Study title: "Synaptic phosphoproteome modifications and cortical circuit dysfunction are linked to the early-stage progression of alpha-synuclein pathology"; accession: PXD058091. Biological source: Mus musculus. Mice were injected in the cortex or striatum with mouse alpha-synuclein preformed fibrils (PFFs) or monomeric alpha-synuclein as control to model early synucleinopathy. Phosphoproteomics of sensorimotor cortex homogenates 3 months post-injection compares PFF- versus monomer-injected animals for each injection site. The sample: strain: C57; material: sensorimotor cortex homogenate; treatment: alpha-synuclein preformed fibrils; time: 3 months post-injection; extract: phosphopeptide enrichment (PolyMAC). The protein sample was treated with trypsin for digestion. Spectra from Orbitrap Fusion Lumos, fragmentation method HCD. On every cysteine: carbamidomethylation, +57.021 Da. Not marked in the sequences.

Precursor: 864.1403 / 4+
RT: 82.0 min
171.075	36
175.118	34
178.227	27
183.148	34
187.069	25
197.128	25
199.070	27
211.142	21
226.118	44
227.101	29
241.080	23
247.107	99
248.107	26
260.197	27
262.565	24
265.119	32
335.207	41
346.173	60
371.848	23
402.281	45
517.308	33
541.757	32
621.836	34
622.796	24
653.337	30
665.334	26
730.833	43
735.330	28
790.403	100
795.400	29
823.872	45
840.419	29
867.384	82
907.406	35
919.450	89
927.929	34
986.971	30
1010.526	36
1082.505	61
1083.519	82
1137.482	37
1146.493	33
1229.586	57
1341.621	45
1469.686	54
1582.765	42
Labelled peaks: 175.118 y1; 402.281 y3; 517.308 y4; 790.403 y7; 919.450 y8; 1082.505 y9; 541.757 y9++; 1229.586 y10; 730.833 y13++; 823.872 y15++; 867.384 y16++; 1146.493 y21++; 265.119 b2; 1137.482 y21-H2O++; 247.107 b2-H2O; 346.173 b3-H2O; 183.148 int. PL-CO; 187.069 int. GE; 197.128 int. VP; 211.142 int. PL
Peptide call: YTVPLPS(ph)PVQDSENLSGESGSFYEGTDDKVR - 0.75; or YTVPLPSPVQDS(ph)ENLSGESGSFYEGTDDKVR - 0.10; or something unlisted - 0.15
Organism: Mus musculus
Precursor neutral mass: 3452.532 Da